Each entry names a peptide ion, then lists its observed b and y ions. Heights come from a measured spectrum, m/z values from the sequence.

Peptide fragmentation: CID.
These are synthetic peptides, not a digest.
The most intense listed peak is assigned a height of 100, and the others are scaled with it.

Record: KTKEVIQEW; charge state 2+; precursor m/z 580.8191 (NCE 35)
205.097	29	y_1
230.150	7	b_2
293.682	1	b_5²⁺
334.140	23	y_2
350.224	3	b_6²⁺
358.245	7	b_3
414.253	6	b_7²⁺
462.198	25	y_3
466.248	1	y_7²⁺
478.774	45	b_8²⁺
487.287	9	b_4
575.282	1	y_4
586.356	7	b_5
674.351	7	y_5
699.440	76	b_6
803.393	4	y_6
827.499	100	b_7
931.488	11	y_7
956.541	55	b_8
1032.536	34	y_8

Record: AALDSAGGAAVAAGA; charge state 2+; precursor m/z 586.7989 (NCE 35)
218.114	1	y_3
256.166	4	b_3
289.151	3	y_4
371.193	14	b_4
388.219	1	y_5
458.225	3	b_5
459.256	2	y_6
529.262	36	b_6
530.293	20	y_7
643.305	28	b_8
644.336	12	y_9
714.342	15	b_9
715.373	3	y_10
785.379	18	b_10
802.405	16	y_11
884.447	100	b_11
917.432	3	y_12
955.484	43	b_12
1026.521	1	b_13
1030.516	1	y_13
1083.543	2	b_14
1101.553	1	y_14

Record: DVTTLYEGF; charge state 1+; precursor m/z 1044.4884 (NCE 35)
316.150	1	b_3
352.150	3	y_3
417.198	4	b_4
515.214	16	y_4
530.282	29	b_5
628.298	9	y_5
693.345	50	b_6
729.345	14	y_6
822.388	100	b_7
830.393	21	y_7
879.409	69	b_8
929.461	1	y_8

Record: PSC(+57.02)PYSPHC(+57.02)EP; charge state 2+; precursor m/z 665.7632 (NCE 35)
245.113	1	y_2
320.131	1	y_5²⁺
345.123	11	b_3
405.144	4	y_3
442.175	2	b_4
445.179	1	y_7²⁺
463.695	2	b_8²⁺
542.203	11	y_4
543.710	8	b_9²⁺
573.721	25	y_9²⁺
605.239	16	b_5
608.232	100	b_10²⁺
617.237	6	y_10²⁺
639.255	31	y_5
692.271	11	b_6
726.288	15	y_6
789.324	1	b_7
889.351	1	y_7
926.383	8	b_8
986.404	40	y_8
1086.413	5	b_9
1146.434	7	y_9
1215.456	3	b_10
1233.466	3	y_10

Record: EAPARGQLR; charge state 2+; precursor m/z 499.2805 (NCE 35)
175.119	9	y_1
201.087	1	b_2
237.145	1	y_4²⁺
263.143	1	b_5²⁺
288.203	1	y_2
298.140	1	b_3
315.196	1	y_5²⁺
350.714	1	y_6²⁺
369.177	7	b_4
399.241	14	y_7²⁺
412.225	1	b_8²⁺
416.262	1	y_3
434.759	100	y_8²⁺
473.283	12	y_4
525.278	2	b_5
582.299	1	b_6
629.384	1	y_5
700.421	1	y_6
710.358	1	b_7
797.474	1	y_7
823.442	8	b_8

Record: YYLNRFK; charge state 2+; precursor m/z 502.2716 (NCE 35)
147.113	1	y_1
282.666	1	y_4²⁺
294.181	3	y_2
327.134	27	b_2
339.208	11	y_5²⁺
355.685	1	b_5²⁺
420.740	26	y_6²⁺
429.219	1	b_6²⁺
440.218	3	b_3
450.282	4	y_3
554.261	1	b_4
564.325	29	y_4
677.409	100	y_5
710.362	7	b_5
840.473	11	y_6
857.430	13	b_6

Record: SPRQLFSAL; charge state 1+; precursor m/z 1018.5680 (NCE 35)
341.193	5	b_3
437.239	2	y_4
469.252	4	b_4
550.324	1	y_5
582.336	5	b_5
678.382	3	y_6
729.404	7	b_6
816.436	11	b_7
834.483	100	y_7
887.473	50	b_8
931.536	8	y_8

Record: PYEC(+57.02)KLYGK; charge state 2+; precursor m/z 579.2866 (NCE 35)
204.134	14	y_2
261.123	30	b_2
367.198	23	y_3
384.707	2	y_6²⁺
390.166	22	b_3
396.191	1	b_6²⁺
449.229	4	y_7²⁺
477.723	3	b_7²⁺
480.282	18	y_4
506.234	2	b_8²⁺
530.760	43	y_8²⁺
550.197	10	b_4
608.377	9	y_5
678.292	14	b_5
768.407	47	y_6
791.376	21	b_6
897.450	100	y_7
954.439	30	b_7
1011.460	15	b_8
1060.513	22	y_8

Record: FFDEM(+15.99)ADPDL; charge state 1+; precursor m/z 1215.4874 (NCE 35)
344.182	1	y_3
410.171	1	b_3
459.209	1	y_4
530.246	1	y_5
539.214	5	b_4
677.281	4	y_6
686.249	8	b_5
757.286	8	b_6
806.324	7	y_7
872.313	100	b_7
921.351	2	y_8
969.366	9	b_8
1068.419	1	y_9
1084.393	29	b_9

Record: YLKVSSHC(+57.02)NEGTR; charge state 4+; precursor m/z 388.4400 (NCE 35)
138.587	1	y_2²⁺
167.098	2	y_3²⁺
175.119	5	y_1
203.128	1	b_3²⁺
231.619	1	y_4²⁺
252.663	1	b_4²⁺
272.485	1	b_7³⁺
276.167	16	y_2
277.155	12	b_2
288.640	3	y_5²⁺
291.793	1	y_7³⁺
296.179	4	b_5²⁺
325.829	4	b_8³⁺
333.188	76	y_3
349.814	2	y_9³⁺
368.656	7	y_6²⁺
382.837	1	y_10³⁺
405.250	3	b_3
406.857	100	b_10³⁺
408.224	14	b_7²⁺
425.535	21	y_11³⁺
425.864	21	b_11³⁺
459.547	3	b_12³⁺
462.231	4	y_4
463.230	19	y_12³⁺
480.701	5	y_8²⁺
488.239	4	b_8²⁺
504.318	3	b_4
524.217	7	y_9²⁺
545.261	44	b_9²⁺
573.751	5	y_10²⁺
576.274	1	y_5
591.350	1	b_5
609.782	6	b_10²⁺
638.293	1	b_11²⁺
678.382	1	b_6
736.304	1	y_6
815.441	1	b_7
873.363	1	y_7
960.395	1	y_8
975.472	1	b_8

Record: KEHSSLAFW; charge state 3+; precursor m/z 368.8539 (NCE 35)
129.576	1	b_2²⁺
205.097	89	y_1
241.622	1	b_4²⁺
258.145	1	b_2
285.138	1	b_5²⁺
341.680	3	b_6²⁺
352.166	11	y_2
395.204	2	b_3
423.203	1	y_3
424.208	1	y_7²⁺
450.732	100	b_8²⁺
482.236	1	b_4
488.730	25	y_8²⁺
536.287	1	y_4
569.268	1	b_5
623.319	1	y_5
682.352	1	b_6
710.351	1	y_6
753.389	7	b_7

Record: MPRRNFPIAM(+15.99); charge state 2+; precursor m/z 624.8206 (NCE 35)
229.101	1	b_2
237.090	9	y_2
328.176	4	b_5²⁺
350.174	2	y_3
385.202	4	b_3
401.711	9	b_6²⁺
447.227	21	y_4
450.237	4	b_7²⁺
506.779	20	b_8²⁺
510.774	21	y_8²⁺
541.303	18	b_4
542.298	100	b_9²⁺
559.300	6	y_9²⁺
655.346	6	b_5
708.339	3	y_6
802.414	9	b_6
864.440	6	y_7
899.467	1	b_7
1012.551	1	b_8
1020.541	1	y_8
1083.588	6	b_9